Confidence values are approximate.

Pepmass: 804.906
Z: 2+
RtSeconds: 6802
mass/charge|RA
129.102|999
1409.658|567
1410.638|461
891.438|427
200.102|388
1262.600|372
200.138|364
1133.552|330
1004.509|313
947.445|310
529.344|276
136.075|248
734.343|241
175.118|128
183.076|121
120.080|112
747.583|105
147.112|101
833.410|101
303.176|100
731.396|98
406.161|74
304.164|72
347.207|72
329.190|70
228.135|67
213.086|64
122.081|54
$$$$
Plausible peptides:
* AKFEELC[Carbamidomethyl]SDLIQR 0.99
PTMs: carbamidomethylation on C7 | Theoretical neutral mass: 1607.7977 Da | Matched intensity: 49% | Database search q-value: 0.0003 | Neutral mass: 1607.797 Da | Order taken from the database: A1-K2, S8-D9
Peak identities: 120.080 is imm(F), 175.118 is y1, 200.138 is b2, 303.176 is y2, 347.207 is b3, 406.161 is internal FEE, 529.344 is y4, 731.396 is y6, 891.438 is y7, 1004.509 is y8, 1133.552 is y9, 1262.600 is y10, 1409.658 is y11

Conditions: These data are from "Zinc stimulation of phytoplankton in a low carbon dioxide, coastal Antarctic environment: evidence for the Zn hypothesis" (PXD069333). Recorded for this sample: organism: marine phytoplankton community (marine metagenome); material: seawater particulate biomass on GFF filter; setting: coastal Antarctic surface ocean, shipboard incubation. Enzymatic digestion was performed using trypsin. Acquisition instrument: Orbitrap Fusion.